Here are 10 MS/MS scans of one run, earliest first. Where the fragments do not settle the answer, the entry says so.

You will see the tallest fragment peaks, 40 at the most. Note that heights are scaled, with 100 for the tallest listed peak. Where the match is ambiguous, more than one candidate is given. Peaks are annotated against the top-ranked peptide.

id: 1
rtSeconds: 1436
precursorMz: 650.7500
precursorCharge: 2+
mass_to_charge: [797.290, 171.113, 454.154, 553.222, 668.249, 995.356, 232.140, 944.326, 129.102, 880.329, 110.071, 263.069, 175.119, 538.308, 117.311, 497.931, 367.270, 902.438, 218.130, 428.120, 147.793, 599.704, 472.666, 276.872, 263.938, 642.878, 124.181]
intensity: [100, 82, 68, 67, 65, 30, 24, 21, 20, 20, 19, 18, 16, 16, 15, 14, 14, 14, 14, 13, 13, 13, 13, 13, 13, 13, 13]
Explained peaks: 171.113 b2 | 175.119 y1 | 232.140 y2 | 263.069 int(DM[+15.9949]) | 454.154 y3 | 472.666 y7++ | 553.222 y4 | 668.249 y5 | 797.290 y6 | 880.329 y7-CH4SO | 944.326 y7 | 995.356 y8-CH4SO
Proposed peptide: LGADM[+15.9949]EDVC[+119.0041]GR
Probability: 40%

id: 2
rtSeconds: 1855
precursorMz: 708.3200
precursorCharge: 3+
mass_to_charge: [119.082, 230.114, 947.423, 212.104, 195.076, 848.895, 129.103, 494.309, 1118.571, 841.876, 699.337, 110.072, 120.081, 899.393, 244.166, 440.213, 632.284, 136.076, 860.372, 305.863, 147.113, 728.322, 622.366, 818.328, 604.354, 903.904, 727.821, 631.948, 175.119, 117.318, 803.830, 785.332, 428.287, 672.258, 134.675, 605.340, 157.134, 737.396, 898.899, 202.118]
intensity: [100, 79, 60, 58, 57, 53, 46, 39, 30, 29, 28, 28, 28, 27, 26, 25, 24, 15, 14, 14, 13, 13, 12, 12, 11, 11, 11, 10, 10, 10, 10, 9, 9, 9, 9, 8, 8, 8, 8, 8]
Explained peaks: 110.072 H immonium | 120.081 F immonium | 129.103 y1-H2O | 147.113 y1 | 202.118 a2 | 212.104 b2-H2O | 230.114 b2 | 440.213 int(PNLD) | 494.309 y4 | 605.340 y5-NH3 | 622.366 y5 | 631.948 y15+++ | 727.821 y11++ | 728.322 y11++ iso1 | 737.396 y6 | 785.332 y12++ | 841.876 y13++ | 898.899 y14++ | 947.423 y15++ | 1118.571 y9
Proposed peptide: TQPNLDNC[+119.0041]PFHDQPHLK
Probability: 40%

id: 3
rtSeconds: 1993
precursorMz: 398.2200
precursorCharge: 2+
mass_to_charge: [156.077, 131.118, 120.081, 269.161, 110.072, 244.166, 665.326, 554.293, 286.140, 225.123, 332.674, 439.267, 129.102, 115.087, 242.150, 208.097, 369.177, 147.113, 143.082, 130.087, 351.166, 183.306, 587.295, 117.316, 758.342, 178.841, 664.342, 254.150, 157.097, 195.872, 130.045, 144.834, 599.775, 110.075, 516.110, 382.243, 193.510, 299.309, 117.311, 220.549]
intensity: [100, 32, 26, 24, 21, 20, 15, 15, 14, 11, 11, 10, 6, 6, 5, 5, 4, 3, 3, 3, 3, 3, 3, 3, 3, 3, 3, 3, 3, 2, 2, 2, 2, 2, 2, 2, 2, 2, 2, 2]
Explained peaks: 110.072 H immonium | 156.077 y1 | 225.123 b2-NH3 | 242.150 b2 | 269.161 y2 | 286.140 int(DGL) | 332.674 y6-H2O++ | 382.243 y3 | 439.267 y4 | 554.293 y5 | 664.342 y6-H2O | 665.326 y6-NH3
Proposed peptide: LQDGLLH
Probability: 99%

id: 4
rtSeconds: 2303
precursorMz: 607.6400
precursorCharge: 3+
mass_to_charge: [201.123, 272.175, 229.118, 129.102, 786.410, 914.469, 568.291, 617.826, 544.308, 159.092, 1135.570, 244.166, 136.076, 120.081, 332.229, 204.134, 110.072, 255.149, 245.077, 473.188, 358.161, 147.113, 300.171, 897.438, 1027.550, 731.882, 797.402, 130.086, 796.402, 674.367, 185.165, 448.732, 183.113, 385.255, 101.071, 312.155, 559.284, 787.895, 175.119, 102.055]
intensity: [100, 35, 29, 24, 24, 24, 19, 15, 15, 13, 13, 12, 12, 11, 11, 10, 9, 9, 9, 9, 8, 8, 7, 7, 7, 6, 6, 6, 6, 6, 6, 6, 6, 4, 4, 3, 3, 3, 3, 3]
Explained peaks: 102.055 E immonium | 129.102 y1-H2O | 130.086 y1-NH3 | 136.076 Y immonium | 147.113 y1 | 201.123 a2 | 204.134 y2 | 229.118 b2 | 245.077 int(ED) | 332.229 y3 | 358.161 b3 | 473.188 b4 | 544.308 y5 | 559.284 y11-H2O++ | 568.291 y11++ | 617.826 y12++ | 674.367 y13++ | 731.882 y14++ | 787.895 y15-NH3++ | 796.402 y15++ | 1135.570 y11
Proposed peptide: DLEDIVGGGEYKPDKGK as its M+1 isotope
Probability: 99%

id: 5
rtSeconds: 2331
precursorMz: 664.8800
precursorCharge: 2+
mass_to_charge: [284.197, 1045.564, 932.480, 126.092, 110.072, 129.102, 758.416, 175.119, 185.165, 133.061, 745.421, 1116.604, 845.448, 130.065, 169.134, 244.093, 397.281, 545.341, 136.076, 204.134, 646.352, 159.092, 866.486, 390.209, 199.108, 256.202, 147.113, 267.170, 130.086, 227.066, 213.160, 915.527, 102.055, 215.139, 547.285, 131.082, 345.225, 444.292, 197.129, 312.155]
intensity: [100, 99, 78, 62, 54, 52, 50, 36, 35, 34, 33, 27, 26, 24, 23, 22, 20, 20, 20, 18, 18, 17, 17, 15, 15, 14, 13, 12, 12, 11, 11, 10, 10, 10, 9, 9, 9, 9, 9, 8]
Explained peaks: 102.055 E immonium | 175.119 y1 | 185.165 a2 | 213.160 b2 | 547.285 y5 | 646.352 y6 | 745.421 y7 | 915.527 y9 | 1116.604 y11
Proposed peptide: VISNGIVVSGVER
Probability: 99%

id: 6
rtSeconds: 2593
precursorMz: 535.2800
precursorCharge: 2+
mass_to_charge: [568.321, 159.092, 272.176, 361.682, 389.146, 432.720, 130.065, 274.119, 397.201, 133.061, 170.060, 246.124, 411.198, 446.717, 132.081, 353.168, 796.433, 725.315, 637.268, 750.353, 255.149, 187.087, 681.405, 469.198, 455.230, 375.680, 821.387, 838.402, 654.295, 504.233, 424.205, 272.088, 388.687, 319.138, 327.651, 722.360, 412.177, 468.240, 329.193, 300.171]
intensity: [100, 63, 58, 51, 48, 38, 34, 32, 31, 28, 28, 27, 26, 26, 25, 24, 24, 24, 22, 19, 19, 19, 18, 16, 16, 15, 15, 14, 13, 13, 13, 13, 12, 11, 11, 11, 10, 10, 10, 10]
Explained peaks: 159.092 W immonium | 246.124 a2 | 274.119 b2 | 329.193 y3 | 389.146 b3 | 568.321 y6 | 681.405 y7 | 796.433 y8 | 838.402 b8
Proposed peptide: SWDLPAAPGR
Probability: 98%

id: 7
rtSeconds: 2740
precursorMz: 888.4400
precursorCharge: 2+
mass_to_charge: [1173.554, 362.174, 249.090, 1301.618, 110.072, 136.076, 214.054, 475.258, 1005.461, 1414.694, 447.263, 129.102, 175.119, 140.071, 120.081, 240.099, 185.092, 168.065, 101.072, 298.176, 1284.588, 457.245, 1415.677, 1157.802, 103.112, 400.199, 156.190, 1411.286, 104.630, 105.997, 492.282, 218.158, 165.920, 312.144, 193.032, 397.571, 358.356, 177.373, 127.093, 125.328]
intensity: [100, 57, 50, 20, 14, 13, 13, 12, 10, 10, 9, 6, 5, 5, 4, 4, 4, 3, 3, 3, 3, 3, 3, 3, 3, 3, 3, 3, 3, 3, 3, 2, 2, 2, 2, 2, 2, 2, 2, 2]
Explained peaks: none
Proposed peptide: not identified

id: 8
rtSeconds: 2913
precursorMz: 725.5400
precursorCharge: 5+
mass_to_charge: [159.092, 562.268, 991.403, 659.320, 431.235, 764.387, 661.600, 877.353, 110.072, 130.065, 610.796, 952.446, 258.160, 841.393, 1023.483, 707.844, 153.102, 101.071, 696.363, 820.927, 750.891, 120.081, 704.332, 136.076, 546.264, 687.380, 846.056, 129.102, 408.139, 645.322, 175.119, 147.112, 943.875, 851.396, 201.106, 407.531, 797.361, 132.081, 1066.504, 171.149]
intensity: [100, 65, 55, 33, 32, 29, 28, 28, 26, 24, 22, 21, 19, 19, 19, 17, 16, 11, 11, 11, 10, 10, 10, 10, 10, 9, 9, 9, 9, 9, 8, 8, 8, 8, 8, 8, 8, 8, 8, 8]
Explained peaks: 101.071 Q immonium | 110.072 H immonium | 120.081 F immonium | 175.119 y1 | 407.531 b12+++ | 431.235 y4 | 546.264 y5 | 562.268 b11++ | 610.796 b12++ | 659.320 b13++ | 704.332 y7 | 707.844 b14++ | 764.387 b15++ | 820.927 b16++ | 841.393 b8 | 851.396 y8 | 943.875 y18++ | 952.446 y9 | 1023.483 y10 | 1066.504 b10
Proposed peptide: DHSHGPPLPQGPPPLLPMSCSSCQHATFGTN[+0.9840]GAQR
Probability: 90%

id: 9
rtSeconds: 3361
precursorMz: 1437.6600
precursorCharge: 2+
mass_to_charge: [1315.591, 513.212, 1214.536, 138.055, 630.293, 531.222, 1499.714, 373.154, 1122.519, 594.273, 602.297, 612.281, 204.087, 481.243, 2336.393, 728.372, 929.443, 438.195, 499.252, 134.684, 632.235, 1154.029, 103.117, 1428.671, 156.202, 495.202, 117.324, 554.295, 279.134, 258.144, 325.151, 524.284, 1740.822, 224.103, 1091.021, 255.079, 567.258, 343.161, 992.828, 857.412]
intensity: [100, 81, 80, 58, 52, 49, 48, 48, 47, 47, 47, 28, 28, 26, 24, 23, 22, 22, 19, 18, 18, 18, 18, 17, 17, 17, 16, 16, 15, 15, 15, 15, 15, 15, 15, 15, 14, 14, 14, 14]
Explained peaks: 258.144 int(SAV) | 343.161 int(PSSA) | 373.154 b4 | 513.212 b6-H2O | 524.284 y4 | 531.222 b6 | 602.297 a7 | 612.281 b7-H2O | 630.293 b7 | 632.235 int(PGDSM(+15.99)Q) | 728.372 y6 | 857.412 y7 | 1122.519 y21++ | 1214.536 y11 | 1315.591 y12 | 1428.671 y13 | 1499.714 y14
Proposed peptide: MGPSSAVPGDSM(+15.99)QLAITGGNEEGFFTTR as its M+1 isotope
Probability: 60%
Could also be: MGPSSAVP(+15.99)GDSMQLAITGGNEEGFFTTR as its M+1 isotope (30%)
Same sequence; the site is what is uncertain.

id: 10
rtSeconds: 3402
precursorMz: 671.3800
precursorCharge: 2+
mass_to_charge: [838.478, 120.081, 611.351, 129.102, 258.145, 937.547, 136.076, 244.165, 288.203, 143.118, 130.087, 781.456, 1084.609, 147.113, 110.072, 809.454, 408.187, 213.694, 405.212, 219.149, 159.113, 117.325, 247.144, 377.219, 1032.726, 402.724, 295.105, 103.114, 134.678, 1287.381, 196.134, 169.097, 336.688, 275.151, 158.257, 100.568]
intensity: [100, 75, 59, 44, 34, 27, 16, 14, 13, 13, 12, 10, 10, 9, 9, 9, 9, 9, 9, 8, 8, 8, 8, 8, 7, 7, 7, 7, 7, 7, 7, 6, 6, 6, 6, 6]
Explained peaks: 120.081 F immonium | 219.149 int(FV-CO) | 247.144 int(FV) | 258.145 b3 | 288.203 y2 | 377.219 a4 | 405.212 b4 | 611.351 y5 | 781.456 y7 | 838.478 y8 | 937.547 y9 | 1084.609 y10
Proposed peptide: SGLFVGGLPPELR
Probability: 99%

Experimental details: Sample organism: Homo sapiens. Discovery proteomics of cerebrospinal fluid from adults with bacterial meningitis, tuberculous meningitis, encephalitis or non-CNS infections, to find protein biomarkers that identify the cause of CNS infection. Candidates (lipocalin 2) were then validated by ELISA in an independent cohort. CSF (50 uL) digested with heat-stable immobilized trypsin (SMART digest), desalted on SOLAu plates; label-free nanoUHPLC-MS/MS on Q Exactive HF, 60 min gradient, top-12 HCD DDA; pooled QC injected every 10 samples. Protease: trypsin. Acquired on Q Exactive HF.